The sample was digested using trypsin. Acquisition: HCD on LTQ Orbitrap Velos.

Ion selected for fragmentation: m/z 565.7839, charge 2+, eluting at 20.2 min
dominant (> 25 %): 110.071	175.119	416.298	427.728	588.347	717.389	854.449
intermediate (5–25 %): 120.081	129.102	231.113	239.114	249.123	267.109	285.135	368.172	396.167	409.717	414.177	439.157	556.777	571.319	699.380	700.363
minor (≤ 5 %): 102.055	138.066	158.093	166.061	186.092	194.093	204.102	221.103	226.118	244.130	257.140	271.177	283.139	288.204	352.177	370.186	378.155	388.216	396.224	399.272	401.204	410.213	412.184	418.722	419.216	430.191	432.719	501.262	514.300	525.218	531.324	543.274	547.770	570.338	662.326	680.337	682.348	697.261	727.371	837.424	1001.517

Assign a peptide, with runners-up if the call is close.
1) EFHEGDKIR [firm]

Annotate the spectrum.
102.055 [a1+] | 110.071 [immonium H] | 120.081 [immonium F] | 158.093 [y1-NH3+] | 175.119 [y1+] | 239.114 [int. HE-CO] | 244.130 [int. DK] | 249.123 [a2+] | 257.140 [int. FH-CO] | 267.109 [int. HE] | 271.177 [y2-NH3+] | 285.135 [int. FH] | 288.204 [y2+] | 396.167 [b3-H2O+] | 399.272 [y3-NH3+] | 414.177 [b3+] | 416.298 [y3+] | 418.722 [y7-H2O++] | 419.216 [y7-NH3++] | 427.728 [y7++] | 430.191 [int. EGDK] | 439.157 [int. HEGD] | 501.262 [y8++] | 514.300 [y4-NH3+] | 531.324 [y4+] | 556.777 [parent-H2O++] | 570.338 [y5-H2O+] | 571.319 [y5-NH3+] | 588.347 [y5+] | 697.261 [b6-H2O+] | 699.380 [y6-H2O+] | 700.363 [y6-NH3+] | 717.389 [y6+] | 837.424 [y7-NH3+] | 854.449 [y7+] | 1001.517 [y8+]

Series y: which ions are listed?
y1, y2, y3, y4, y5, y6, y7 and y8.

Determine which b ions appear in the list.
b3.

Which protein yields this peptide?
HTH domain-containing protein (FQA18_02045, A0A6C0UTW8), residues 128 to 136 (shared; other genes: 1).

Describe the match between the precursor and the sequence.
Error in ppm: +1.4 (calculated m/z 565.7831).